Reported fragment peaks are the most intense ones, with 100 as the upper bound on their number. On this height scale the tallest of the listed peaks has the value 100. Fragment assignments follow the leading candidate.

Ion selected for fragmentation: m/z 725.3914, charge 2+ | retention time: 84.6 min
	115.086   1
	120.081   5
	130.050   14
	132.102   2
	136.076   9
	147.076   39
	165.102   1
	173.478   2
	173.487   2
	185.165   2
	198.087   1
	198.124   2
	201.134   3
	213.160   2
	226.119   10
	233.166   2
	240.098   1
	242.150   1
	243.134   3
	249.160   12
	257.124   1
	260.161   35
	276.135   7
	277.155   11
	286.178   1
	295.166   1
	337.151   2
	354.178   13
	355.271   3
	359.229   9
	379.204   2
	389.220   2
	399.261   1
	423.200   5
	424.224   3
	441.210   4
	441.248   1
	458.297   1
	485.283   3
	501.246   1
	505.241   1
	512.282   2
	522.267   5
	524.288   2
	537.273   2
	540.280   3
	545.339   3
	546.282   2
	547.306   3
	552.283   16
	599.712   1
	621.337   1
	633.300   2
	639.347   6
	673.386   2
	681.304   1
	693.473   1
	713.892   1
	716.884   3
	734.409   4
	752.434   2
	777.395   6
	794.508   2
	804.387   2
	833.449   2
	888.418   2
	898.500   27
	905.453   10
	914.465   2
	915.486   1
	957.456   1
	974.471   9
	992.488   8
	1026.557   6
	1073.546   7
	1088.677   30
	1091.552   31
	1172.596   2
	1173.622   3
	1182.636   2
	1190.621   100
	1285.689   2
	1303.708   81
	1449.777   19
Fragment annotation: 147.08 is y1, 260.16 is y2, 359.23 is y3, 458.30 is y4, 673.39 is y6, 898.50 is y8, 1026.56 is y9, 1173.62 is y10, 277.16 is b2, 424.22 is b3, 552.28 is b4, 777.40 is b6, 905.45 is b7, 992.49 is b8, 1091.55 is b9, 1190.62 is b10, 1303.71 is b11, 130.05 is y1-17, 242.15 is y2-18, 243.13 is y2-17, 888.42 is b7-17, 974.47 is b8-18, 1073.55 is b9-18, 1285.69 is b11-18, 249.16 is a2, 524.29 is a4, 716.88 is precursor-17^2, 1449.78 is precursor, 185.17 is internal VL-28, 198.12 is internal QP-28, 213.16 is internal VL, 226.12 is internal QP, 257.12 is internal QQ, 276.14 is internal FQ, 286.18 is internal SVV, 354.18 is internal QPQ, 389.22 is internal IFQ, 399.26 is internal SVVL, 441.21 is internal PQQS, 501.25 is internal FQPQ, 540.28 is internal PQQSV, 639.35 is internal PQQSVV, 120.08 is Imm-F, 136.08 is Imm-Y
Call: YIFQPQQSVVLQ (0.99)
Mods: none | Elemental formula: C68H104N16O19 | Monoisotopic mass: 1448.7664 Da | Precursor mass error: +1.3 ppm | Backbone bonds with an ion: 9 of 11 | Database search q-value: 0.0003 | Protein: Transcription initiation factor IIA subunit 1 (GTF2A1, P52655) | Location: 174-185 | Organism: Homo sapiens

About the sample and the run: The sample was taken from Homo sapiens. Conditions of this sample: run type: fraction series; strain: SK-N-MC expressing HLA-A*02:01; material: cells; health: Ewing sarcoma; treatment: untreated; extract: HLA class I peptides (bb7.2 immunoprecipitation); fraction: 3. Digestion protocol: none (no protease). Recorded on Orbitrap Fusion.